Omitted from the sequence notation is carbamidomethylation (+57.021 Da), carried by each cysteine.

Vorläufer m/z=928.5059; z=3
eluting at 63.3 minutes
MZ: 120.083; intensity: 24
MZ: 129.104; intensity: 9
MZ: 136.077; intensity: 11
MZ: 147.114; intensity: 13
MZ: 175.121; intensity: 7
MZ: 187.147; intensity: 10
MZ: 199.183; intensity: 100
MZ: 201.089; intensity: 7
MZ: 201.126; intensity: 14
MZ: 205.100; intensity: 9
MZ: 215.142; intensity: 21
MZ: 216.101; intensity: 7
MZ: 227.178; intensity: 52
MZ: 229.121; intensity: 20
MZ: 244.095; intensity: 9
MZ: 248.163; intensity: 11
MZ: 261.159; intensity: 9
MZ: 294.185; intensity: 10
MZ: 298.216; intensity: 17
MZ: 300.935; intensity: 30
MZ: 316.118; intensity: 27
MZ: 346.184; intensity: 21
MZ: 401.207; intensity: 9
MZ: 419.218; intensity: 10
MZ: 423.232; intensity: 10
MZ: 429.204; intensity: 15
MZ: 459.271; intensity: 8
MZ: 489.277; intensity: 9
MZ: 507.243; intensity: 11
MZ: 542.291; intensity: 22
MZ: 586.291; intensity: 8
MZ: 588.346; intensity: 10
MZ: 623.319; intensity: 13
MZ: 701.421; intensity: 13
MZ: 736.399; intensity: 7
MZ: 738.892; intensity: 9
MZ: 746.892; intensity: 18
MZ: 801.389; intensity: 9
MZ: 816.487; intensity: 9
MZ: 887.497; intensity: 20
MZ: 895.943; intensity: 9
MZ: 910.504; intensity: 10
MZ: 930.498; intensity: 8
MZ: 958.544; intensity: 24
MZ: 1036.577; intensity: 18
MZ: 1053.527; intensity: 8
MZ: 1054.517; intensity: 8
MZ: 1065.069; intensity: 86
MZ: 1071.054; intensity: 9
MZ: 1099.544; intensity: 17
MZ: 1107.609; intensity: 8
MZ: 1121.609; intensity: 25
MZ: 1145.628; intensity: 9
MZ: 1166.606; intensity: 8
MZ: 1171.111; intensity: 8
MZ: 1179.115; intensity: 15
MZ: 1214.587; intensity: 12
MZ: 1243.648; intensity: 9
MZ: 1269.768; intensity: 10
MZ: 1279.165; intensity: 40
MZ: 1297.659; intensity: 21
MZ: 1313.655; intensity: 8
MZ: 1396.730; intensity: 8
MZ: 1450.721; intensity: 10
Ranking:
  LIAEDLPNLQLLHVN[+0.9840]GGALSQYFEK (prob. 0.98)
Mods: deamidation on N15; Formula: C127H199N31O39; Calculated mass: 2782.4541 Da; Precursor error: +15.0 ppm; Matched intensity: 57%; Backbone bonds with an ion: 14 of 24; From protein: tRNA (guanine-N(7)-)-methyltransferase (trmB, A0AAW9JZK3); Precursor neutral mass: 2782.496 Da
Peaks accounted for:
y1+	147.114
y3+	423.232
y4+	586.291
y6+	801.389
y10+	1099.544
y11+	1214.587
y12+	1313.655
y13+	1450.721
y19++	1065.069
y20++	1121.609
y21++	1179.115
y22++	1243.648
y23++	1279.165
b2+	227.178
b3+	298.216
b5+	542.291
b10+	1107.609
y1-H2O+	129.104
a2+	199.183
AE internal	201.089
LS internal	201.126
SQ internal	216.101
DL internal	229.121
AED internal	316.118
IAED internal	429.204
Imm-F	120.083
Imm-Y	136.077

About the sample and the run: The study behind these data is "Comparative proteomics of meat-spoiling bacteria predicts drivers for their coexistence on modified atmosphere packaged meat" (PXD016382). The sample: material: bacterial cells; medium: meat simulation medium; time: exponential growth phase. The digestion used trypsin. The instrument in this experiment was Q Exactive HF-X; ions were fragmented by HCD.